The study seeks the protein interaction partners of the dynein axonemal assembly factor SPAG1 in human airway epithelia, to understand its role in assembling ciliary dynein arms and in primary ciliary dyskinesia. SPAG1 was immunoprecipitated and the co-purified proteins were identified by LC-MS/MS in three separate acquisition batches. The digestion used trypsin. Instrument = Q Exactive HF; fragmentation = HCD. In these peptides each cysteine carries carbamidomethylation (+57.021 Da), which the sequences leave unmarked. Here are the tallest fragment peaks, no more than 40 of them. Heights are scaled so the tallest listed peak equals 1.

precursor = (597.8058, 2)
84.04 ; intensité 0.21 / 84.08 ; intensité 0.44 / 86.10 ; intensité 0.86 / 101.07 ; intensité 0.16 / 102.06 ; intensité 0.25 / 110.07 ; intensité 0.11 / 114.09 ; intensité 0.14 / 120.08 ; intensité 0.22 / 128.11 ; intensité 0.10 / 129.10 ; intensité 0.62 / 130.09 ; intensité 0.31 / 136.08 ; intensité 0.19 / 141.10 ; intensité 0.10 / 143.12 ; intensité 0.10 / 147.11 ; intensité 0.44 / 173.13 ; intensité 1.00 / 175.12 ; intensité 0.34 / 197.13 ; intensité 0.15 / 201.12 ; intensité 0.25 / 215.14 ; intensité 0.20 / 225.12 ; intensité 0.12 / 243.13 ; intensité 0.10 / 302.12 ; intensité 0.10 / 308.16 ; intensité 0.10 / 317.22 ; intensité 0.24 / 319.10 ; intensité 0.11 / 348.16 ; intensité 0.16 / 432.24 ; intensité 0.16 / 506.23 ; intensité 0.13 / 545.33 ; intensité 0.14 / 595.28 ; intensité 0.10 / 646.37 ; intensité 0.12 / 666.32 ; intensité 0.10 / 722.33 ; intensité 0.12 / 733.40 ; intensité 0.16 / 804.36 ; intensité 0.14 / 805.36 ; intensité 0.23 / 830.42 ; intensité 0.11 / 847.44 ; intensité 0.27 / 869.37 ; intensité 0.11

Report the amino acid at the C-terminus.
Lysine (K)

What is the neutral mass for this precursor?
First m/z − 1.00728, then × 2: 1193.597 Da.

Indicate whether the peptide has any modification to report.
Affirmative: oxidation on M3 and deamidation on N8.

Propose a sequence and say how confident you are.
SLM[Oxidation]NSTIN[Deamidated]GIK
Est. probability: 99%

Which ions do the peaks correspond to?
y1 +K 147.11 | y3 +GI 317.22 | y4 +N[Deamidated] 432.24 | y5 +I 545.33 | y6 +T 646.37 | y7 +S 733.40 | y8 +N 847.44 | b2 +SL 201.12 | b3 +M[Oxidation] 348.16 | y1-H2O 129.10 | y1-NH3 130.09 | y8-NH3 830.42 | a2 173.13 | int. TI-H2O 197.13 | int. TI 215.14 | imm. K-NH3 84.08 | imm. L/I 86.10